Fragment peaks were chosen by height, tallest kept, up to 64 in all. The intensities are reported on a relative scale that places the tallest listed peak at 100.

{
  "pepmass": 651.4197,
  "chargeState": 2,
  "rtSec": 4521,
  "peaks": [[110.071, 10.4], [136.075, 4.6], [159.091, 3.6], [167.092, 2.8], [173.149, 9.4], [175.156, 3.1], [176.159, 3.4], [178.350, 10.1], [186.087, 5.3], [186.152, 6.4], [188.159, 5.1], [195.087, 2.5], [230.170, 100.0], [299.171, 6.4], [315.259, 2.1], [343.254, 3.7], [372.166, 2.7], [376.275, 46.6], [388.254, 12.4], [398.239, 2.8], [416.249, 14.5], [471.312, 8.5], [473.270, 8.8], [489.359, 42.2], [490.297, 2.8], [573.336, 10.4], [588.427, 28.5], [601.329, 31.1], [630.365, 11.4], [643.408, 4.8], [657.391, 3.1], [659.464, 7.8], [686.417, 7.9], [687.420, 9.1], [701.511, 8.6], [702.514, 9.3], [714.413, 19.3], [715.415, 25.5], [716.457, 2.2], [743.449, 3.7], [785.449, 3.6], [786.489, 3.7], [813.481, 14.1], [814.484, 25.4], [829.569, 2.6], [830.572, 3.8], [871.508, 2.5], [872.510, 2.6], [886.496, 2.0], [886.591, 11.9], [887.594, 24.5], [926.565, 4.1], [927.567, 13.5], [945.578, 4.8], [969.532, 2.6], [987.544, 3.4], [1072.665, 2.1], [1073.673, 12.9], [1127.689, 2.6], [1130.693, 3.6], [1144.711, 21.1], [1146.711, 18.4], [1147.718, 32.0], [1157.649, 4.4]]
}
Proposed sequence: (+229.16)-WGQIVLK(+229.16)
Probability correct: 0.99
Share of listed intensity explained: 52%; Backbone bonds with an ion: 6 of 6; Protein: Aminopeptidase B (RNPEP, Q9H4A4); Location: 575-581; Taxon: Homo sapiens; Precursor neutral mass: 1300.825 Da; Order taken from the database: none
Peak identities:
159.091: immonium W
230.170: cleaved tag
299.171: GQI internal
376.275: y1
388.254: a1
398.239: GQIV internal
416.249: b1
473.270: b2
489.359: y2
573.336: a3
588.427: y3
601.329: b3
686.417: a4
701.511: y4
714.413: b4
813.481: b5
829.569: y5
886.591: y6
926.565: b6
Probable co-eluting peptide: (+229.16)-LQWQTTLGHAVLK(+229.16) (3+), giving b2 471.312, b3 657.391, y4 659.464, b4 785.449, b5 886.496, b6 987.544, b8 1157.649

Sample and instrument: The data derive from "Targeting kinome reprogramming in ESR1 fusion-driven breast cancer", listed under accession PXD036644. Species listed for the study: Homo sapiens and Mus musculus. Cleavage enzyme: trypsin. The peptide ions were fragmented by HCD; the mass spectrometer was LTQ Orbitrap.